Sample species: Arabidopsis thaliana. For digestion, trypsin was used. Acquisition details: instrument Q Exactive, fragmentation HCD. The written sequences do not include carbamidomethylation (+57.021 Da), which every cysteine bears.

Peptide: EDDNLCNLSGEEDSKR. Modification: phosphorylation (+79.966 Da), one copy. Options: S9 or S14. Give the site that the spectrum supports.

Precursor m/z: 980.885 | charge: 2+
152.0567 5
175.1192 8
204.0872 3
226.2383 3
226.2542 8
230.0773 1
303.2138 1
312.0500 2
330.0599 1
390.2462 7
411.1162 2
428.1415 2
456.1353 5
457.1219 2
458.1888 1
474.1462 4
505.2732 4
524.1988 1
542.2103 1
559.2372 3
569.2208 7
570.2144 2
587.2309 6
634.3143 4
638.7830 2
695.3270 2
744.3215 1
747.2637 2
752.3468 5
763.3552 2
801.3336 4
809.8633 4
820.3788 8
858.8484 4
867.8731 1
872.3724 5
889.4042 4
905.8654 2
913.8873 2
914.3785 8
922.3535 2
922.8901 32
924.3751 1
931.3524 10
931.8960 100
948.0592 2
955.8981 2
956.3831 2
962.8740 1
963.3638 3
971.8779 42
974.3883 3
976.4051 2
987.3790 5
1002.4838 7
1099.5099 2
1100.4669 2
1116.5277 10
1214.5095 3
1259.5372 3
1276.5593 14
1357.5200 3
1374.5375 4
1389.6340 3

The answer is S9, corresponding to EDDNLCNLS(ph)GEEDSKR. Agreement with y3 at 390.2462, y5 at 634.3143 and y7 at 820.3788 is found for S9 but not for S14.

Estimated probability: 0.99
Peaks accounted for:
175.1192 y1
230.0773 internal DN
303.2138 y2
390.2462 y3
456.1353 b4-H2O
457.1219 b4-NH3
458.1888 internal DDNL
474.1462 b4
505.2732 y4
559.2372 a5
569.2208 b5-H2O
587.2309 b5
634.3143 y5
638.7830 y11-H3PO4^2
695.3270 y12-H3PO4^2
747.2637 b6
752.3468 y13-H3PO4^2
763.3552 y6
801.3336 y13^2
809.8633 y14-H3PO4^2
820.3788 y7
858.8484 y14^2
889.4042 y8-H3PO4
931.8960 parent-H3PO4^2
956.3831 b8-H2O
971.8779 parent-H2O^2
974.3883 b8
987.3790 y8
1002.4838 y9-H3PO4
1100.4669 y9
1116.5277 y10-H3PO4
1214.5095 y10
1276.5593 y11-H3PO4
1357.5200 y11-NH3
1374.5375 y11
1389.6340 y12-H3PO4